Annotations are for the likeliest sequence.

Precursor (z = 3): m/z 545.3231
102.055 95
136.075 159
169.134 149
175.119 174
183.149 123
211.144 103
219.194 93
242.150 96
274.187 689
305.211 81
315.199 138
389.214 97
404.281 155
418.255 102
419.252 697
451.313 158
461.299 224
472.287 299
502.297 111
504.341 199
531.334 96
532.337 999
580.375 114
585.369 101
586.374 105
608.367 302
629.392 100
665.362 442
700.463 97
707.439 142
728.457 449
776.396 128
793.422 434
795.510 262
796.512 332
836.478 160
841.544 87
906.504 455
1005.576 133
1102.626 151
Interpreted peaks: imm Y = 136.08 | y1 = 175.12 | internal LP-CO = 183.15 | internal LP = 211.14 | internal LQ = 242.15 | y2 = 274.19 | intact tag = 305.21 | y3 = 389.21 | b1 = 419.25 | y4 = 502.30 | a2 = 504.34 | b2 = 532.34 | b3 = 629.39 | y5 = 665.36 | a4 = 700.46 | b4 = 728.46 | y6-NH3 = 776.40 | y6 = 793.42 | b5 = 841.54 | y7 = 906.50 | y8 = 1005.58 | y9 = 1102.63
Candidate peptides:
1. [iTRAQ8plex]-NLPVLQYLDVR (99%)
Share of listed intensity explained: 66% | Backbone bonds with an ion: 10 of 10 | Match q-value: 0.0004 | From protein: Uncharacterized protein (PHATRDRAFT_47656, B7G4F6) | Position in protein: 1079-1089 | Taxon: Phaeodactylum tricornutum | Neutral mass: 1632.947 Da

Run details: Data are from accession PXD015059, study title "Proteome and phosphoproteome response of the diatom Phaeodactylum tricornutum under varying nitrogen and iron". Sample: Phaeodactylum tricornutum. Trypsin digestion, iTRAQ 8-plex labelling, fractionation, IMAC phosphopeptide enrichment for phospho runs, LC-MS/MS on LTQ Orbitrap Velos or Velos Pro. Sample conditions: material: cells. Cleaved with trypsin. The experiment used LTQ Orbitrap Velos as its mass spectrometer.